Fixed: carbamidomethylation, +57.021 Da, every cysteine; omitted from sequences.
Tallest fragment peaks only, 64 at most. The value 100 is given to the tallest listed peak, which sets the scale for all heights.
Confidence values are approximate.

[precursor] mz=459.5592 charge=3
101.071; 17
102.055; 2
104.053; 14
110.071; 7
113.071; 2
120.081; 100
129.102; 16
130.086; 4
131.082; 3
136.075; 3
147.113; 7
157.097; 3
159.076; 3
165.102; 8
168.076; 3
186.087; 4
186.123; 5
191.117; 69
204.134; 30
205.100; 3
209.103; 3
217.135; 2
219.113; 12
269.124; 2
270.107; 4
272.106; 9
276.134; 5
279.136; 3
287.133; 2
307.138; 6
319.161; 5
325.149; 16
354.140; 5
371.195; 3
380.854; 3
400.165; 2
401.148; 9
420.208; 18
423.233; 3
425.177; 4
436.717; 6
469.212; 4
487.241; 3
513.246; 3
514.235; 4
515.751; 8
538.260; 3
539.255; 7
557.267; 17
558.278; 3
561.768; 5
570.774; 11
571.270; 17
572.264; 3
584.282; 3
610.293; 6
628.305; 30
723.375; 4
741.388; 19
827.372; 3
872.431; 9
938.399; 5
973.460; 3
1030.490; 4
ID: AFQGTMLAHTDGK [99%]
Formula: C59H93N17O19S; Calculated mass: 1375.6554 Da; Error: +0.2 ppm; Share of listed intensity explained: 81%; Protein: Glucose-6-phosphate isomerase (pgi, A0ABM5M0D8); Location: 365-377; Precursor neutral mass: 1375.656 Da
Peak annotations: Q immonium (101.071), M immonium (104.053), H immonium (110.071), F immonium (120.081), y1-18 (129.102), y1-17 (130.086), int(GT-28) (131.082), y1 (147.113), int(GT) (159.076), int(QG) (186.087), y2-18 (186.123), a2 (191.117), y2 (204.134), int(AH) (209.103), b2 (219.113), int(QGT-18) (269.124), int(FQ) (276.134), y5(2+) (279.136), int(QGT) (287.133), y3 (319.161), int(HTD) (354.140), y7(2+) (371.195), y4 (420.208), int(LAHT) (423.233), int(AHTD) (425.177), y8(2+) (436.717), y9(2+) (487.241), y10(2+) (515.751), y5-18 (539.255), y5 (557.267), y11-18(2+) (570.774), y11-17(2+) (571.270), y6-18 (610.293), y6 (628.305), y7-18 (723.375), y7 (741.388), y8 (872.431), y10 (1030.490)

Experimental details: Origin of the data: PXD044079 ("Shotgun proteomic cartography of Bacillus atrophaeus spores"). The sample comes from Bacillus atrophaeus ATCC 9372. Shotgun proteomics was used to catalogue the proteome of Bacillus atrophaeus spores, a biological indicator used to test decontamination procedures. Four spore protein samples were analysed. The sample: strain: ATCC 9372; material: spores; extract: SDS-PAGE single band, trypsin digest. Proteins were cut into peptides with trypsin. Instrument for these spectra: Q Exactive HF.